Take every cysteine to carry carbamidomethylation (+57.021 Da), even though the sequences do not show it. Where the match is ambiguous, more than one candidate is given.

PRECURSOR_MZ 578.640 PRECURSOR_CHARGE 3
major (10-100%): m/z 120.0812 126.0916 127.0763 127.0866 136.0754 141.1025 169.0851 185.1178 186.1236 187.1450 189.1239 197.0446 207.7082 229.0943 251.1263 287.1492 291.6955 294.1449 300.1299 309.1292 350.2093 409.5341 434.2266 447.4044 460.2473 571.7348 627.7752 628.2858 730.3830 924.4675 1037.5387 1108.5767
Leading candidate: NVNGGAIALGHPLGGSGSR (90%)
Molecular formula: C72H120N26O24
Organism: Homo sapiens
Measured neutral mass: 1732.898 Da
Specificity: one end was not made by the enzyme
Peak annotations:
y8: 730.38
y9^2: 434.23
y10: 924.47
y11: 1037.54
y12: 1108.58
a2: 186.12
internal-NGG: 229.09
internal-NGGA: 300.13

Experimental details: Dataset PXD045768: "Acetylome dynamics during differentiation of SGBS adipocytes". Source organism: Homo sapiens. Sample details: strain: SGBS; material: differentiating adipocytes (cells); treatment: adipogenic differentiation; extract: acetyl-lysine immunoaffinity enriched peptides. Peptides were generated by digestion with trypsin. Mass spectrometer: Q Exactive HF.